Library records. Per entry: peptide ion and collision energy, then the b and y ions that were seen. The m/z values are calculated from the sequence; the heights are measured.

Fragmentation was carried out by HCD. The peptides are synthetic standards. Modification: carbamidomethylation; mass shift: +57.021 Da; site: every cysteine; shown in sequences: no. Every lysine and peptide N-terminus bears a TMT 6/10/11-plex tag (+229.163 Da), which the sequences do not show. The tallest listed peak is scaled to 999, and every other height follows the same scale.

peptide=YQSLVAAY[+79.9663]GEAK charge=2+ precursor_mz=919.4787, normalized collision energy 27
376.276	529	y(1)
393.234	470	b(1)
447.313	470	y(2)
521.292	529	b(2)
576.355	70	y(3)
608.324	290	b(3)
633.377	220	y(4)
721.408	619	b(4)
820.477	999	b(5)
876.407	230	y(5)
891.514	440	b(6)
947.444	470	y(6)
962.551	210	b(7)
1018.481	839	y(7)
1117.549	300	y(8)
1230.633	90	y(9)
1317.665	180	y(10)
1391.645	130	b(10)
1462.682	70	b(11)

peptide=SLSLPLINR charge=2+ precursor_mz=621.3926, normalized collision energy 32
175.119	310	y(1)
289.162	43	y(2)
306.695	17	y(5) 2+
317.202	190	b(1)
402.246	9	y(3)
430.286	138	b(2)
515.330	17	y(4)
517.318	250	b(3)
612.383	999	y(5)
630.402	861	b(4)
725.467	103	y(6)
727.455	60	b(5)
812.499	284	y(7)
840.539	577	b(6)
925.583	258	y(8)
953.623	241	b(7)
1067.666	207	b(8)

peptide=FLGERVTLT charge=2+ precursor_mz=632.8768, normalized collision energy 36
120.066	157	y(1)
233.150	235	y(2)
377.239	960	b(1)
416.748	999	b(5) 2+
466.282	118	b(6) 2+
490.323	744	b(2)
516.806	803	b(7) 2+
547.344	470	b(3)
573.348	842	b(8) 2+
589.367	392	y(5)
676.387	999	b(4)
718.409	137	y(6)
775.431	529	y(7)
888.515	960	y(8)
1032.604	157	b(7)

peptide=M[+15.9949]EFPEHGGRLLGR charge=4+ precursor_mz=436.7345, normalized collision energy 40
175.119	609	y(1)
232.140	203	y(2)
289.175	187	y(8) 3+
307.708	16	y(5) 2+
336.219	47	y(6) 2+
345.224	172	y(3)
364.540	31	y(10) 3+
364.730	656	y(7) 2+
377.206	578	b(1)
433.259	999	y(8) 2+
458.309	234	y(4)
497.781	375	y(9) 2+
506.248	874	b(2)
546.307	484	y(10) 2+
619.841	31	y(11) 2+
653.317	156	b(3)
728.453	78	y(7)
865.511	31	y(8)

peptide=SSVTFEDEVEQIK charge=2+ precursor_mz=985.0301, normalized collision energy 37
317.202	410	b(1)
376.276	999	y(1)
404.234	799	b(2)
489.360	470	y(2)
503.303	629	b(3)
604.350	609	b(4)
617.418	410	y(3)
746.461	360	y(4)
751.419	260	b(5)
845.529	170	y(5)
880.461	290	b(6)
974.572	220	y(6)
995.488	679	b(7)
1089.599	140	y(7)
1124.531	539	b(8)
1218.641	100	y(8)
1223.599	220	b(9)
1352.642	210	b(10)
1365.710	100	y(9)
1466.758	110	y(10)
1480.700	140	b(11)
1565.826	30	y(11)
1593.785	40	b(12)
1652.858	20	y(12)

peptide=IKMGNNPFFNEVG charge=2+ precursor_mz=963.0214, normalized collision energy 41
343.254	90	b(1)
558.834	999	b(6) 2+
607.360	250	b(7) 2+
680.894	160	b(8) 2+
700.512	90	b(2)
754.428	20	b(9) 2+
811.450	40	b(10) 2+
831.553	30	b(3)
888.574	20	b(4)
1002.617	80	b(5)
1116.660	130	b(6)

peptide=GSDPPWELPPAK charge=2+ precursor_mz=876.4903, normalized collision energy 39
287.192	40	b(1)
374.224	60	b(2)
376.276	100	y(1)
447.313	30	y(2)
489.251	999	b(3)
544.366	130	y(3)
586.303	40	b(4)
632.369	20	y(9) 2+
641.418	559	y(4)
754.502	40	y(5)
869.435	10	b(6)
998.478	50	b(7)
1111.562	10	b(8)
1263.730	30	y(9)

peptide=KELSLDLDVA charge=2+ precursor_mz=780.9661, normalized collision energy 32
189.123	20	y(2)
515.339	40	b(5) 2+
572.853	460	b(6) 2+
629.395	90	b(7) 2+
686.908	999	b(8) 2+
736.442	140	b(9) 2+
1144.698	20	b(6)
1372.809	20	b(8)

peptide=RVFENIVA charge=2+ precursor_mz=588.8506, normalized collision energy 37
189.123	100	y(2)
381.229	160	b(4) 2+
386.271	20	b(1)
416.250	20	y(4)
438.250	999	b(5) 2+
494.793	430	b(6) 2+
544.327	140	b(7) 2+
632.408	10	b(3)
761.451	60	b(4)
875.494	390	b(5)
988.578	110	b(6)

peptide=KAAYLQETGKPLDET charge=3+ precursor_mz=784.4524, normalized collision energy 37
120.066	20	y(1)
249.108	10	y(2)
294.218	80	b(1) 2+
329.736	170	b(2) 2+
364.135	30	y(3)
365.255	679	b(3) 2+
446.786	999	b(4) 2+
503.328	579	b(5) 2+
567.358	639	b(6) 2+
574.272	220	y(5)
587.428	110	b(1)
631.879	350	b(7) 2+
658.465	90	b(2)
682.403	130	b(8) 2+
710.914	90	b(9) 2+
729.502	130	b(3)
889.543	150	b(10) 2+
892.566	200	b(4)
931.530	50	y(6)
988.551	130	y(7)
1005.650	110	b(5)
1052.125	20	b(13) 2+
1089.599	160	y(8)
1133.708	50	b(6)
1218.641	90	y(9)
1262.751	40	b(7)
1346.700	40	y(10)
1363.799	20	b(8)
1420.820	20	b(9)
1459.784	20	y(11)

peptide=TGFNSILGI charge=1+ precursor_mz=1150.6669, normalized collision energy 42
189.123	20	y(2)
331.218	519	b(1)
388.239	679	b(2)
535.308	490	b(3)
649.351	999	b(4)
736.383	589	b(5)
849.467	70	b(6)
962.551	10	b(7)

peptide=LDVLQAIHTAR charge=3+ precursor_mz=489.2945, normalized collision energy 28
175.119	70	y(1)
242.635	360	y(4) 2+
246.156	50	y(2)
299.177	130	y(5) 2+
334.696	120	y(6) 2+
343.254	20	b(1)
347.204	310	y(3)
398.725	70	y(7) 2+
455.267	30	y(8) 2+
458.281	310	b(2)
484.263	999	y(4)
504.801	30	y(9) 2+
557.350	929	b(3)
560.340	50	b(8) 2+
562.315	10	y(10) 2+
597.347	320	y(5)
610.864	10	b(9) 2+
646.382	10	b(10) 2+
668.384	420	y(6)
670.434	490	b(4)
796.442	160	y(7)
798.492	190	b(5)
869.529	240	b(6)
909.526	10	y(8)
982.613	60	b(7)